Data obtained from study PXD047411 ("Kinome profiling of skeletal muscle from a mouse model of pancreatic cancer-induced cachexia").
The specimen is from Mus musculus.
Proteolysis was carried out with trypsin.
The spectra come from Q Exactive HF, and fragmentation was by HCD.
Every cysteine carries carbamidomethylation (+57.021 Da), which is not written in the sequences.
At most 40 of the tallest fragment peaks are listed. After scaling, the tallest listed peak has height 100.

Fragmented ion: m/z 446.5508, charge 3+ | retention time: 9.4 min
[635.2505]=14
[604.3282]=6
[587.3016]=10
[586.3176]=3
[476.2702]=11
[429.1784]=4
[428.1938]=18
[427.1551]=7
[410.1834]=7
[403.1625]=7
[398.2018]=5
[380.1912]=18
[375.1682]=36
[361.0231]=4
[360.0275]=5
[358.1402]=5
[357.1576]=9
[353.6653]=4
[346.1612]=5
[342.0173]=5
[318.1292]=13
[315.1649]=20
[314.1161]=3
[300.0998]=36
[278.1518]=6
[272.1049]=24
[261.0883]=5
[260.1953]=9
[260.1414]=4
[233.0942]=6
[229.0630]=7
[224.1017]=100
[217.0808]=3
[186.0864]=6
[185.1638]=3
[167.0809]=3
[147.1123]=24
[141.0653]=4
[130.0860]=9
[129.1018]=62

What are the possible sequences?
  AHHSSDVQSELK 99%

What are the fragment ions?
ion	m/z
y1-H2O	129.1018
y1-NH3	130.0860
y1	147.1123
y2	260.1953
b6++	318.1292
b3	346.1612
y4	476.2702
y5-H2O	586.3176
y5-NH3	587.3016
y5	604.3282
b6	635.2505

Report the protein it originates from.
Nebulin (Neb, A0A571BF58), residues 4962 to 4973.

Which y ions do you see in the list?
y1, y2, y4 and y5.

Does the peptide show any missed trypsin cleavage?
The peptide contains none.

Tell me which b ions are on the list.
b3 and b6.